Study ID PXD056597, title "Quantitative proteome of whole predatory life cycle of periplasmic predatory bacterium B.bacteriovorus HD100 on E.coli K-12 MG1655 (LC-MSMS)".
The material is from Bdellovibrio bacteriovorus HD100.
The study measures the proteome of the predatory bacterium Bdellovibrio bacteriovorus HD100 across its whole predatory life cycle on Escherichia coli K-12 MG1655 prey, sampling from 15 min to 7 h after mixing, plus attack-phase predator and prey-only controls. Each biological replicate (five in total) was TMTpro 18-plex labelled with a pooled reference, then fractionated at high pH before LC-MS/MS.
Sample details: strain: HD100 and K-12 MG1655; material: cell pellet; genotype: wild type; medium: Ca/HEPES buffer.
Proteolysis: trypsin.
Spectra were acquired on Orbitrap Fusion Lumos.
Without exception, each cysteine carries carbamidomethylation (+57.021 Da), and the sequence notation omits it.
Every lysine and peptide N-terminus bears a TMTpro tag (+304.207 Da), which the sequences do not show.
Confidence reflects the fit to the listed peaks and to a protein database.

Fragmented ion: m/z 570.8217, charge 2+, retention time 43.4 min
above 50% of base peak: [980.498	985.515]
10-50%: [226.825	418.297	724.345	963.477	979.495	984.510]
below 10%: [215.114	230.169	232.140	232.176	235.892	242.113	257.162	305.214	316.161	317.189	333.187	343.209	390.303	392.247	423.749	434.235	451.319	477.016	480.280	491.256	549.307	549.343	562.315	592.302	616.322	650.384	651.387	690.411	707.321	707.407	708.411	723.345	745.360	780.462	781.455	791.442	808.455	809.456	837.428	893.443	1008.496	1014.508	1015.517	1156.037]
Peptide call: IMTGTTGR, probability 99%
Mods: only the fixed ones | Molecular formula: C41[13C]7H86N12[15N]2O15S | Calculated monoisotopic mass: 1139.6293 Da | Intensity explained: 20% | Cleavages seen: 6 of 7 | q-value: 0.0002 | Organism: Bdellovibrio bacteriovorus
Annotation: 215.114: y2-NH3 | 232.140: y2 | 305.214: intact tag | 316.161: y3-NH3 | 333.187: y3 | 390.303: a1 | 418.297: b1 | 434.235: y4 | 491.256: y5 | 549.343: b2 | 592.302: y6 | 650.384: b3 | 707.407: b4 | 723.345: y7 | 780.462: a5 | 808.455: b5